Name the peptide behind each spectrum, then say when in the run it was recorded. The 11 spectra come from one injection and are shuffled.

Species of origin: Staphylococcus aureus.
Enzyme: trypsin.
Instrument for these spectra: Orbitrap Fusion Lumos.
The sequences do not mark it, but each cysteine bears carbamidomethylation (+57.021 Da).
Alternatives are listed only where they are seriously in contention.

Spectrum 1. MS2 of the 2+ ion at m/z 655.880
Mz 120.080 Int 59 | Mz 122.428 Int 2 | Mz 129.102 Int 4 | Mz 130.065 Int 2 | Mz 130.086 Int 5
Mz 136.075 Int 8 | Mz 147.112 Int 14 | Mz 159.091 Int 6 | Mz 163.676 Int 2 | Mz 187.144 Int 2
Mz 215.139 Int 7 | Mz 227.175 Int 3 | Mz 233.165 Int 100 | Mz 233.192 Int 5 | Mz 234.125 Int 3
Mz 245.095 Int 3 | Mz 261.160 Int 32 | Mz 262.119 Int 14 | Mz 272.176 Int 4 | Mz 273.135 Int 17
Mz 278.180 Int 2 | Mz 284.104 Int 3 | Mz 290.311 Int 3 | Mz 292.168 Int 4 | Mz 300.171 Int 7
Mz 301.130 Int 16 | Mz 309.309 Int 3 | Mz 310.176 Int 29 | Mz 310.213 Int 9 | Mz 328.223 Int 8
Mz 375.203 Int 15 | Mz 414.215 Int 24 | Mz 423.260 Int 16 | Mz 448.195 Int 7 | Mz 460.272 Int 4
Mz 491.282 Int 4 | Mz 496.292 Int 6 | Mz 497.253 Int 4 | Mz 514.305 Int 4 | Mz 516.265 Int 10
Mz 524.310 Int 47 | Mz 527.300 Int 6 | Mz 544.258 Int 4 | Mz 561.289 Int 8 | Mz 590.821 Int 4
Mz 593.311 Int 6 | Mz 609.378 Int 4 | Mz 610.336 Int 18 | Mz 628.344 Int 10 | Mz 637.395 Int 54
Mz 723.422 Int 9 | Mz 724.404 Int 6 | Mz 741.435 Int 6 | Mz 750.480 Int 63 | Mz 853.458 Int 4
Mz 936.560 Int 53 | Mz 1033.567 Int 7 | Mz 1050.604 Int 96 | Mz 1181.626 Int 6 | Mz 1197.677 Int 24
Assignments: 147.112 -> y1 +K; 310.176 -> y2 +Y; 423.260 -> y3 +L; 524.310 -> y4 +T; 637.395 -> y5 +L; 750.480 -> y6 +L; 936.560 -> y7 +W; 1050.604 -> y8 +N; 1197.677 -> y9 +F; 261.160 -> b2 +LF; 375.203 -> b3 +N; 561.289 -> b4 +W; 129.102 -> y1-H2O; 130.086 -> y1-NH3; 292.168 -> y2-H2O; 460.272 -> y7-NH3(2+); 1033.567 -> y8-NH3; 590.821 -> y9-NH3(2+); 544.258 -> b4-NH3; 233.165 -> a2; 187.144 -> int LT-CO; 215.139 -> int LT; 227.175 -> int LL; 234.125 -> int FN-CO; 262.119 -> int FN; 272.176 -> int WL-CO; 273.135 -> int NW-CO; 300.171 -> int WL; 301.130 -> int NW; 310.213 -> int LLT-H2O; 328.223 -> int LLT; 414.215 -> int NWL; 514.305 -> int WLLT; 527.300 -> int NWLL; 120.080 -> imm(F); 136.075 -> imm(Y); 159.091 -> imm(W)
Plausible peptides:
  LFNWLLTLYK, probability 0.99
RT (min): 124.8

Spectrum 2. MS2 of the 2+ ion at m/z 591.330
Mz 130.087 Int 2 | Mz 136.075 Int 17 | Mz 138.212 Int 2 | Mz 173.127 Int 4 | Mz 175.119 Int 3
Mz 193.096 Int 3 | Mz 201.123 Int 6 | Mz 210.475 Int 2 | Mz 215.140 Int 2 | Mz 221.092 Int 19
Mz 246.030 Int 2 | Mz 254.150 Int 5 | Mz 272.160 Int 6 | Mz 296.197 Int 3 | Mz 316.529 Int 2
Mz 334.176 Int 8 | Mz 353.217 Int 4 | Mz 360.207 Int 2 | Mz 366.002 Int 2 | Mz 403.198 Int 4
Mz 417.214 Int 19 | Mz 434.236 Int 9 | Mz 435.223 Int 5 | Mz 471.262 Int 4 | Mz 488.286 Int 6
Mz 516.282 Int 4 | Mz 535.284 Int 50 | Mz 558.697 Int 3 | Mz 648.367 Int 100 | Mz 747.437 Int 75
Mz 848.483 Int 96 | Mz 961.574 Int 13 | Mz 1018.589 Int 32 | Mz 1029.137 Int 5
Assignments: 175.119 -> y1 +R; 434.236 -> y4 +TAS; 535.284 -> y5 +T; 648.367 -> y6 +I; 747.437 -> y7 +V; 848.483 -> y8 +T; 961.574 -> y9 +L; 1018.589 -> y10 +G; 221.092 -> b2 +YG; 334.176 -> b3 +L; 435.223 -> b4 +T; 417.214 -> b4-H2O; 516.282 -> b5-H2O; 193.096 -> a2; 173.127 -> int TV-CO; 201.123 -> int TV; 215.140 -> int LT; 254.150 -> int GLT-H2O; 272.160 -> int GLT; 136.075 -> imm(Y)
Plausible peptides:
  YGLTVITTASR, probability 0.99
RT (min): 43.7

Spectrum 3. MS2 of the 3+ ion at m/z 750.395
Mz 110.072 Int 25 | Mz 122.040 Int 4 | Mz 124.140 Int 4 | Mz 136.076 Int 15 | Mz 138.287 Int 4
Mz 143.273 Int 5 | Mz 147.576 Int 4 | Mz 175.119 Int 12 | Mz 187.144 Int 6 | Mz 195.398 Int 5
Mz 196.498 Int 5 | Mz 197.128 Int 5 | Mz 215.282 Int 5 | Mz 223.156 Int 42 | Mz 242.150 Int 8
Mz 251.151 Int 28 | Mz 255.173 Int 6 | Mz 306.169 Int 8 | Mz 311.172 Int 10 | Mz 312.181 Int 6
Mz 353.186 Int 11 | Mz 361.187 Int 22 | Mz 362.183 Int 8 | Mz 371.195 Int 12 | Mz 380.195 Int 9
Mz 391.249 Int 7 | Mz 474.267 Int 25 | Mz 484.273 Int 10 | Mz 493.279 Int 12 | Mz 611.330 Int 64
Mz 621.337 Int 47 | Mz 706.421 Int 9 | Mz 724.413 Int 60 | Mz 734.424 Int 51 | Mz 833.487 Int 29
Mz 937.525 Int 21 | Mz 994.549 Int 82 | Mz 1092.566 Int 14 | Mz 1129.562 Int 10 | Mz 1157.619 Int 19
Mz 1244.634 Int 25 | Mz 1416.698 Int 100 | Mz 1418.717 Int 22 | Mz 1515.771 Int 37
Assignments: 175.119 -> y1 +R; 361.187 -> y3 +GE; 474.267 -> y4 +L; 611.330 -> y5 +H; 306.169 -> y5(2+); 724.413 -> y6 +I; 937.525 -> y8 +NV; 994.549 -> y9 +G; 1157.619 -> y10 +Y; 1244.634 -> y11 +S; 1416.698 -> y13 +GD; 1515.771 -> y14 +V; 251.151 -> b2 +HI; 380.195 -> b3 +E; 493.279 -> b4 +I; 621.337 -> b5 +Q; 311.172 -> b5(2+); 734.424 -> b6 +I; 833.487 -> b7 +V; 1092.566 -> b10 +GDS; 362.183 -> b3-H2O; 223.156 -> a2; 242.150 -> int IQ; 353.186 -> int EIQ-H2O; 371.195 -> int EIQ; 110.072 -> imm(H); 136.076 -> imm(Y)
Plausible peptides:
  HIEIQIVGDSYGNVIHLGER, probability 0.99
RT (min): 78.8

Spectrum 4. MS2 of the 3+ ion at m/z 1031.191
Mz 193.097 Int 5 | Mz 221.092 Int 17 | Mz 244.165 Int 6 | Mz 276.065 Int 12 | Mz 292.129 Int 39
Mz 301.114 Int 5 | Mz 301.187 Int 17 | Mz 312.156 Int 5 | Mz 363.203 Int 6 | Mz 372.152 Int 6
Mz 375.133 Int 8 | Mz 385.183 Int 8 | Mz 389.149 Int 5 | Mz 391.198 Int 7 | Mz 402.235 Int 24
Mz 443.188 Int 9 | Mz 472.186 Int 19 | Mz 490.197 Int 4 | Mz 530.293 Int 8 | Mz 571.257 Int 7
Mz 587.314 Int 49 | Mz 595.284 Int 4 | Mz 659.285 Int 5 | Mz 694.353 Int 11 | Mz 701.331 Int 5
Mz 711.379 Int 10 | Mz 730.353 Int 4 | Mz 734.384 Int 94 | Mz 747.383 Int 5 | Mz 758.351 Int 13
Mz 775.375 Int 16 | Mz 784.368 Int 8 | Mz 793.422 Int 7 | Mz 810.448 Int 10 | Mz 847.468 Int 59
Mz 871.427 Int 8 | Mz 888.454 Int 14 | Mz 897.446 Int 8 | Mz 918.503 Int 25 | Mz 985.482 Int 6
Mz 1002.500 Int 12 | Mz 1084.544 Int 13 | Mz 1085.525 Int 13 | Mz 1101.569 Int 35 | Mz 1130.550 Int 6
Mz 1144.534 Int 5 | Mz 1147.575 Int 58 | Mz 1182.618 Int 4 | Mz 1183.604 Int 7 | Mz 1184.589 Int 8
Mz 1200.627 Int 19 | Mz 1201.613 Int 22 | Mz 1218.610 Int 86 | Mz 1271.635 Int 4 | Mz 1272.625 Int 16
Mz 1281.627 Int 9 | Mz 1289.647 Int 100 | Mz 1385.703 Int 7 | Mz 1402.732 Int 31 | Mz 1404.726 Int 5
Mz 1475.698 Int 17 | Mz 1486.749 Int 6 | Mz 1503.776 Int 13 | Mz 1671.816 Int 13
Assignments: 244.165 -> y2 +PK; 301.187 -> y3 +G; 402.235 -> y4 +T; 530.293 -> y5 +Q; 587.314 -> y6 +G; 734.384 -> y7 +F; 847.468 -> y8 +I; 918.503 -> y9 +A; 1147.575 -> y11 +DN; 1218.610 -> y12 +A; 1289.647 -> y13 +A; 1402.732 -> y14 +I; 1503.776 -> y15 +T; 221.092 -> b2 +GY; 292.129 -> b3 +A; 391.198 -> b4 +V; 775.375 -> b9; 888.454 -> b10 +L; 1002.500 -> b11 +N; 1101.569 -> b12 +V; 1200.627 -> b13 +V; 1475.698 -> b15 +CD; 1130.550 -> y11-NH3; 1271.635 -> y13-H2O; 1272.625 -> y13-NH3; 1385.703 -> y14-NH3; 1486.749 -> y15-NH3; 659.285 -> b8-NH3; 758.351 -> b9-NH3; 871.427 -> b10-NH3; 985.482 -> b11-NH3; 1084.544 -> b12-NH3; 1182.618 -> b13-H2O; 1183.604 -> b13-NH3; 1671.816 -> b17-H2O; 193.097 -> a2; 363.203 -> a4; 747.383 -> a9; 276.065 -> int CD; 301.114 -> int ADN; 372.152 -> int AADN; 375.133 -> int VCD; 389.149 -> int CDL; 490.197 -> int CDLT
Plausible peptides:
  GYAVGGGNVLNVVCDLTIAADNAIFGQTGPK, probability 0.99
RT (min): 140.0

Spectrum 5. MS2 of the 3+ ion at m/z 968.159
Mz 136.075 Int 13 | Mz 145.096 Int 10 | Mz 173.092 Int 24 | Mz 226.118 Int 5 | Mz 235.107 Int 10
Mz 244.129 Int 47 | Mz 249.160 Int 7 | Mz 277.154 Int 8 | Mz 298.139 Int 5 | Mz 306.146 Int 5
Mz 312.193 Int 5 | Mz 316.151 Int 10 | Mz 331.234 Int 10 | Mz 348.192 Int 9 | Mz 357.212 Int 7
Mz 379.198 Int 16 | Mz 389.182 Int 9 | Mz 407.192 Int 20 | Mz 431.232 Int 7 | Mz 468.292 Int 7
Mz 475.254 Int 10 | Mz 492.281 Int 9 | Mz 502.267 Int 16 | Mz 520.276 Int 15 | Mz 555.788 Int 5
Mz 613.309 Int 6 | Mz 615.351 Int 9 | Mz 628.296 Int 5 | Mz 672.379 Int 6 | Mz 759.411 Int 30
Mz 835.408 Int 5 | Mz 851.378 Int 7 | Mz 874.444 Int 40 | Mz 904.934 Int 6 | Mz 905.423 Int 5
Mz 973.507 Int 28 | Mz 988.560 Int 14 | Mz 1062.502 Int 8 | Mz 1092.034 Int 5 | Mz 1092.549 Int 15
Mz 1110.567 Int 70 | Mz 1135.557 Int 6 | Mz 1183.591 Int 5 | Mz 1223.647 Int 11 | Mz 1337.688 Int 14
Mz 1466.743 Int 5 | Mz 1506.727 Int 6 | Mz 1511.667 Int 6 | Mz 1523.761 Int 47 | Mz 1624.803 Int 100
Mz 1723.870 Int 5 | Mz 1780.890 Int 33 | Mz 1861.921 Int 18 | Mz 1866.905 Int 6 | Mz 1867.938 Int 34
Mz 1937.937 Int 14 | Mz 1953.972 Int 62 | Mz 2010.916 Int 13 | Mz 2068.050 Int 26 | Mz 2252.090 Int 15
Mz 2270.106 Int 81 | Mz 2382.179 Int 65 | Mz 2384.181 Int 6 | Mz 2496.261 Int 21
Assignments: 331.234 -> y3 +AIK; 468.292 -> y4 +H; 615.351 -> y5 +F; 672.379 -> y6 +G; 759.411 -> y7 +S; 874.444 -> y8 +D; 973.507 -> y9 +V; 1110.567 -> y10 +H; 555.788 -> y10(2+); 1223.647 -> y11 +I; 1337.688 -> y12 +N; 1466.743 -> y13 +E; 1523.761 -> y14 +G; 1624.803 -> y15 +T; 1723.870 -> y16 +V; 1780.890 -> y17 +G; 1867.938 -> y18 +S; 2068.050 -> y20 +LS; 1092.034 -> y21(2+) +D; 2270.106 -> y22 +S; 1135.557 -> y22(2+); 2496.261 -> y24 +LL; 173.092 -> b2 +TA; 244.129 -> b3 +A; 407.192 -> b4 +Y; 520.276 -> b5 +L; 835.408 -> b8 +LSD; 1092.549 -> y10-H2O; 1506.727 -> y14-NH3; 1937.937 -> y19-NH3; 2252.090 -> y22-H2O; 1183.591 -> y23-NH3(2+); 226.118 -> b3-H2O; 389.182 -> b4-H2O; 502.267 -> b5-H2O; 145.096 -> a2; 379.198 -> a4; 492.281 -> a5; 235.107 -> int AY; 249.160 -> int YL-CO; 277.154 -> int YL; 298.139 -> int LSD-H2O; 306.146 -> int AAY; 316.151 -> int LSD; 348.192 -> int AYL; 136.075 -> imm(Y)
Plausible peptides:
  TAAYLLSDLSSGVTGENIHVDSGFHAIK, probability 0.99
RT (min): 95.7

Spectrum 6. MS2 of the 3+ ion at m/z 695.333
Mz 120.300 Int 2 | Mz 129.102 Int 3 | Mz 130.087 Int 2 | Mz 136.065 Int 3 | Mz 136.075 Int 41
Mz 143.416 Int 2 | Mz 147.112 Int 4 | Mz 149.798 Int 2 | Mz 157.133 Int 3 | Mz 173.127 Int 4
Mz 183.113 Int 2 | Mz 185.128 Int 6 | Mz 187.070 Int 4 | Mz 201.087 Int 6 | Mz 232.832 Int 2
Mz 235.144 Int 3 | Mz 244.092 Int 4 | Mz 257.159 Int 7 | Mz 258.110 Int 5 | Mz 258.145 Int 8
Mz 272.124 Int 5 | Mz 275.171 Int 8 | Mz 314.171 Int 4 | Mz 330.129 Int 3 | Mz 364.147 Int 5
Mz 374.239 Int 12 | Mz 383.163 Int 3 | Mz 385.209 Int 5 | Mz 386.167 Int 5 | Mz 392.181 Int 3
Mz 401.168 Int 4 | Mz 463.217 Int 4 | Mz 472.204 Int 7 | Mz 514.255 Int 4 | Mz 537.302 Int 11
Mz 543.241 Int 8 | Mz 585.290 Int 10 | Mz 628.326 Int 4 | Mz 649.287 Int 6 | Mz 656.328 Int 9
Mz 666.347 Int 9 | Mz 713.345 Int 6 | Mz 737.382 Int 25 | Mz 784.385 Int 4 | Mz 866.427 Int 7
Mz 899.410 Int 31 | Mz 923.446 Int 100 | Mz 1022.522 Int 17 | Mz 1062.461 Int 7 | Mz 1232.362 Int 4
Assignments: 147.112 -> y1 +K; 275.171 -> y2 +Q; 374.239 -> y3 +V; 537.302 -> y4 +Y; 666.347 -> y5 +E; 737.382 -> y6 +A; 866.427 -> y7 +E; 923.446 -> y8 +G; 1022.522 -> y9 +V; 185.128 -> b2 +IA; 314.171 -> b3 +E; 385.209 -> b4 +A; 514.255 -> b5 +E; 585.290 -> b6 +A; 656.328 -> b7 +A; 713.345 -> b8 +G; 784.385 -> b9 +A; 899.410 -> b10 +D; 1062.461 -> b11 +Y; 129.102 -> y1-H2O; 130.087 -> y1-NH3; 257.159 -> y2-H2O; 258.145 -> y2-NH3; 157.133 -> a2; 628.326 -> a7; 187.070 -> int AD; 201.087 -> int AE; 244.092 -> int GAD; 258.110 -> int GEA; 272.124 -> int AEA; 330.129 -> int EAE; 364.147 -> int AEY; 392.181 -> int EYV; 401.168 -> int AEAE; 463.217 -> int AEYV; 136.075 -> imm(Y)
Plausible peptides:
  IAEAEAAGADYVGEAEYVQK, probability 0.99
RT (min): 51.7

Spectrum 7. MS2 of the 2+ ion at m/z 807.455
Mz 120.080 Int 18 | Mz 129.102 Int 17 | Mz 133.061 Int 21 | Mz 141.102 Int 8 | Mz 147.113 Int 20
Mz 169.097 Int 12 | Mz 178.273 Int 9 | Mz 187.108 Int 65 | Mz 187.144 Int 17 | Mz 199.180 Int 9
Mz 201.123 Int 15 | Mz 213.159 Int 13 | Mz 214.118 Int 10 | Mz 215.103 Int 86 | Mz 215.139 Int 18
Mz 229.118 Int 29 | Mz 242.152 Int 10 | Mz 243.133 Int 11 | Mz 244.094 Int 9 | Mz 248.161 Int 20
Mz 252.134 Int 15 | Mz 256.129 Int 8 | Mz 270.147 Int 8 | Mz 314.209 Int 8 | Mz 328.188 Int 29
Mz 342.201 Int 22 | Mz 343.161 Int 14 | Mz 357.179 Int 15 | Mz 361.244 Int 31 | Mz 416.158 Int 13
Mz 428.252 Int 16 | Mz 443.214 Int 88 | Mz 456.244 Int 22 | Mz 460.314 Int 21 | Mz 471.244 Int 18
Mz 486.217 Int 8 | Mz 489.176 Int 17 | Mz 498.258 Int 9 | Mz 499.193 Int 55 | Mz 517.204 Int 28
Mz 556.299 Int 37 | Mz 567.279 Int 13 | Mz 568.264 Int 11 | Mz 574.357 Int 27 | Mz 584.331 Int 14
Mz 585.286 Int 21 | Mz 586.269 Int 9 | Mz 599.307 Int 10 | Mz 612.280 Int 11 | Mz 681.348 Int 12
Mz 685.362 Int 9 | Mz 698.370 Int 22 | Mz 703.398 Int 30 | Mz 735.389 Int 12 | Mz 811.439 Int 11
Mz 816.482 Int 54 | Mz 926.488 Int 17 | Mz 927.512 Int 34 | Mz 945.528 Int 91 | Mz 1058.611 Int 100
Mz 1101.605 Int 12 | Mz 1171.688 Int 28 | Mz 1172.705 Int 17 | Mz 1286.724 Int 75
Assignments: 147.113 -> y1 +K; 248.161 -> y2 +T; 361.244 -> y3 +I; 460.314 -> y4 +V; 574.357 -> y5 +N; 703.398 -> y6 +E; 816.482 -> y7 +L; 945.528 -> y8 +E; 1058.611 -> y9 +L; 1171.688 -> y10 +I; 1286.724 -> y11 +D; 215.103 -> b2 +DV; 328.188 -> b3 +I; 443.214 -> b4 +D; 556.299 -> b5 +I; 129.102 -> y1-H2O; 927.512 -> y8-H2O; 187.108 -> a2; 187.144 -> int IT-CO; 201.123 -> int ID-CO; 213.159 -> int VI; 214.118 -> int NV; 215.139 -> int IT; 229.118 -> int ID; 243.133 -> int LE; 244.094 -> int EN; 314.209 -> int VIT; 342.201 -> int IDI; 343.161 -> int ENV; 357.179 -> int LEN; 428.252 -> int NVIT; 456.244 -> int LENV; 471.244 -> int DILE; 486.217 -> int ELEN
Plausible peptides:
  DVIDILELENVITK, probability 0.99
RT (min): 130.6

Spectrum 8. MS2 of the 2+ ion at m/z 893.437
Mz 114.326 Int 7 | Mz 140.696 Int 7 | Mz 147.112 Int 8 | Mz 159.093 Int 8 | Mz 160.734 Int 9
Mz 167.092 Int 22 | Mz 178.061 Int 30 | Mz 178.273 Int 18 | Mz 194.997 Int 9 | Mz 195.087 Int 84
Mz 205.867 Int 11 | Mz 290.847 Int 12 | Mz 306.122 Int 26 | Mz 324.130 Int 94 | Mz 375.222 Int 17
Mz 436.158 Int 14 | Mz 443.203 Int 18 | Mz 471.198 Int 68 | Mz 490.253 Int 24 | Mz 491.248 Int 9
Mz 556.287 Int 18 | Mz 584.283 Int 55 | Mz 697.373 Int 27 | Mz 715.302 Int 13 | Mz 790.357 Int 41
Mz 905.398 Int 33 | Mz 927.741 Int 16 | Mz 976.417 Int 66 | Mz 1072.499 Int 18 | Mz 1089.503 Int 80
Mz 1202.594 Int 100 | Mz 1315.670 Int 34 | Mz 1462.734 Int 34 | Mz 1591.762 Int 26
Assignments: 147.112 -> y1 +K; 375.222 -> y3 +LD; 490.253 -> y4 +D; 790.357 -> y7 +NGE; 905.398 -> y8 +D; 976.417 -> y9 +A; 1089.503 -> y10 +L; 1202.594 -> y11 +I; 1315.670 -> y12 +I; 1462.734 -> y13 +F; 1591.762 -> y14 +E; 195.087 -> b2 +GH; 324.130 -> b3 +E; 471.198 -> b4 +F; 584.283 -> b5 +I; 697.373 -> b6 +I; 306.122 -> b3-H2O; 167.092 -> a2; 443.203 -> a4; 556.287 -> a5
Plausible peptides:
  GHEFIILADNGEDLDK, probability 0.99
RT (min): 57.7

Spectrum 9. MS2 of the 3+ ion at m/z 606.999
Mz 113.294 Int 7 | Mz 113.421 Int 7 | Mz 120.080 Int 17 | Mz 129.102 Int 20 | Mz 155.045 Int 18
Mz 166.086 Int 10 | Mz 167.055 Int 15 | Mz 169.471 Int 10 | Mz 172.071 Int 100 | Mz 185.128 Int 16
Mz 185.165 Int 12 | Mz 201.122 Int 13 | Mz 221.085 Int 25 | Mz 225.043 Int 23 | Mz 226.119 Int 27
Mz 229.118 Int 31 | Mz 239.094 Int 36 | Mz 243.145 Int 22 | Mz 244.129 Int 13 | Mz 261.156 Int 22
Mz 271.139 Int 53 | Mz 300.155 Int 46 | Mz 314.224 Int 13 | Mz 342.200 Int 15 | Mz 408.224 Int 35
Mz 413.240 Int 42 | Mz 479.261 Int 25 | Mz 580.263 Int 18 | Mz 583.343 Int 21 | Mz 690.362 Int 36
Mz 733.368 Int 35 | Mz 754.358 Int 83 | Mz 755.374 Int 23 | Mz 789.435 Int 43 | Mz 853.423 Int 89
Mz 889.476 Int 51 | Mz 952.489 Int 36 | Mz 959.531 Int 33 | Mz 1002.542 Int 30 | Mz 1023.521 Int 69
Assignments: 261.156 -> y2 +NK; 408.224 -> y3 +F; 479.261 -> y4 +A; 754.358 -> y7 +M[Oxidation]GA; 853.423 -> y8 +V; 952.489 -> y9 +V; 1023.521 -> y10 +A; 172.071 -> b2 +GN; 271.139 -> b3 +V; 129.102 -> y1-H2O; 244.129 -> y2-NH3; 959.531 -> y10-CH4SO; 155.045 -> b2-NH3; 243.145 -> a3; 185.128 -> int LA; 201.122 -> int LD-CO; 229.118 -> int LD; 300.155 -> int DLA; 342.200 -> int LDL; 413.240 -> int LDLA; 120.080 -> imm(F)
Plausible peptides:
  GNVLDLAIAVVM[Oxidation]GAAFNK, probability 0.99
RT (min): 134.8

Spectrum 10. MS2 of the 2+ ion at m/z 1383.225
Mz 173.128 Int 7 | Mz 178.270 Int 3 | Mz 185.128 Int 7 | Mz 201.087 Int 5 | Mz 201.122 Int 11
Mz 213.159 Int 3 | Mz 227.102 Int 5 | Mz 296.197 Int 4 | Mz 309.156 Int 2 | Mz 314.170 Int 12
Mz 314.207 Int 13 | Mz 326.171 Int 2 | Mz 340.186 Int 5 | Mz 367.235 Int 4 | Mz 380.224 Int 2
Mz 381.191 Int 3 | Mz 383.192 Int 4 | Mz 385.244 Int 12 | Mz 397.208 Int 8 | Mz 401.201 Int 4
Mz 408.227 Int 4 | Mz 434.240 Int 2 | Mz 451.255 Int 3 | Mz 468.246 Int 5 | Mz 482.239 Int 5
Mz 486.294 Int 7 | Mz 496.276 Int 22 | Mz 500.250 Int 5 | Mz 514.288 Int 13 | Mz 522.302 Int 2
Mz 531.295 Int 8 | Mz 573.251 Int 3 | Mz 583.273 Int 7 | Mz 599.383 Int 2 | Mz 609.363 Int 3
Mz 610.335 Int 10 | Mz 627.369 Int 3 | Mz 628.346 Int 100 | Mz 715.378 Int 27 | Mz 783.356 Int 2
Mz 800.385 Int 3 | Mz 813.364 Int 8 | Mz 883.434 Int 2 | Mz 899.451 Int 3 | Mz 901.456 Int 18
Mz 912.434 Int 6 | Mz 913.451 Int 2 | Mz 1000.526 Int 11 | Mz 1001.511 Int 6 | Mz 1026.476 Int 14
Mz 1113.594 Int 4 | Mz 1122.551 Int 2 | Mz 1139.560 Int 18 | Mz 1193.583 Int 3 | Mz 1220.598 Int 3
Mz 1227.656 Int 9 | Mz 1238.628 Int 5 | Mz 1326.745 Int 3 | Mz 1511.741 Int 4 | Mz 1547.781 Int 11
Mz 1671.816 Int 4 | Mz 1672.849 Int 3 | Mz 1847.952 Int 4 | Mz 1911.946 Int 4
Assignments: 434.240 -> y3 +WTK; 531.295 -> y4 +P; 628.346 -> y5 +P; 715.378 -> y6 +S; 901.456 -> y7 +W; 1000.526 -> y8 +V; 1227.656 -> y10 +NI; 201.122 -> b2 +TV; 314.207 -> b3 +L; 385.244 -> b4 +A; 514.288 -> b5 +E; 627.369 -> b6 +I; 610.335 -> y5-H2O; 296.197 -> b3-H2O; 367.235 -> b4-H2O; 496.276 -> b5-H2O; 609.363 -> b6-H2O; 1847.952 -> b17-NH3; 173.128 -> a2; 486.294 -> a5; 185.128 -> int LA; 201.087 -> int AE; 213.159 -> int VL; 227.102 -> int PE; 314.170 -> int LAE; 340.186 -> int EIP; 381.191 -> int PPW; 468.246 -> int PEIQ; 482.239 -> int PPWT; 583.273 -> int PEIQD
Plausible peptides:
  TVLAEIPEIQDTEVNIVWSPPWTK, probability 0.99
RT (min): 127.8

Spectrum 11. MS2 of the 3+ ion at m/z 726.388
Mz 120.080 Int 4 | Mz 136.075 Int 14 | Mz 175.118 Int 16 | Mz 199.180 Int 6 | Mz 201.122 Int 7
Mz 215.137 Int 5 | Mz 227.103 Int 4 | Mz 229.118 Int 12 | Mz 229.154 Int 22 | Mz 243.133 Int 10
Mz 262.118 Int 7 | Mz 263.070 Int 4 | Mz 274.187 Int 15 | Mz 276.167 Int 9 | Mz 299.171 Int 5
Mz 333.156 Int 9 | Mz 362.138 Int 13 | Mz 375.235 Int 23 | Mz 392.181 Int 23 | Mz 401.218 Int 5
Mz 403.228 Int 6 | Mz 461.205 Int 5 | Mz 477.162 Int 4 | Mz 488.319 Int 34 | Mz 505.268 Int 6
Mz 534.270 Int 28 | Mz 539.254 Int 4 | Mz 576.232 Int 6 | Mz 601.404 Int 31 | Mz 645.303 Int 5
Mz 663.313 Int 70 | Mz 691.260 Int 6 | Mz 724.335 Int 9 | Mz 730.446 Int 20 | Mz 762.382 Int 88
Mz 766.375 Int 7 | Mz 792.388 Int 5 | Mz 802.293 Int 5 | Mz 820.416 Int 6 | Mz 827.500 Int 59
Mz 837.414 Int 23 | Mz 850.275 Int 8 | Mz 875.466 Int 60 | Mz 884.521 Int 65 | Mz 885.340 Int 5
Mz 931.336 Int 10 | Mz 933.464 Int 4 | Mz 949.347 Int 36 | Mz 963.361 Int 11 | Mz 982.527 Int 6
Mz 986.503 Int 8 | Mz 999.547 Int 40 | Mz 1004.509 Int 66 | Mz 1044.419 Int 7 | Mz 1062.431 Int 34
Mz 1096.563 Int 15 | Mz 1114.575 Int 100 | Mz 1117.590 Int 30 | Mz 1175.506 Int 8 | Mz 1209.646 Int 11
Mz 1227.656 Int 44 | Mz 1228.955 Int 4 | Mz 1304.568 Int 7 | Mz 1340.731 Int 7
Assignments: 175.118 -> y1 +R; 276.167 -> y2 +T; 375.235 -> y3 +V; 488.319 -> y4 +I; 601.404 -> y5 +L; 730.446 -> y6 +E; 827.500 -> y7 +P; 884.521 -> y8 +G; 999.547 -> y9 +D; 1114.575 -> y10 +D; 1227.656 -> y11 +I; 1340.731 -> y12 +L; 229.118 -> b2 +ID; 392.181 -> b3 +Y; 505.268 -> b4 +L; 766.375 -> b6 +FN; 837.414 -> b7 +A; 982.527 -> y9-NH3; 1096.563 -> y10-H2O; 1209.646 -> y11-H2O; 933.464 -> b8-NH3; 201.122 -> a2; 215.137 -> int EL-CO; 227.103 -> int PE; 243.133 -> int EL; 262.118 -> int FN; 299.171 -> int NAL; 333.156 -> int FNA; 539.254 -> int DYLF; 120.080 -> imm(F); 136.075 -> imm(Y)
Plausible peptides:
  IDYLFNALIDDGPELIVTR, probability 0.99
Another precursor seems to contribute: VDM[Oxidation]VDDEELLELVEMEVR, charge 3, m/z 727.01; its peaks: 274.187 -> y2; 362.138 -> b3; 403.228 -> y3; 461.205 -> b4; 534.270 -> y4; 576.232 -> b5; 663.313 -> y5; 691.260 -> b6; 762.382 -> y6; 875.466 -> y7; 949.347 -> b8; 1004.509 -> y8; 1062.431 -> b9; 1117.590 -> y9; 1175.506 -> b10
RT (min): 130.2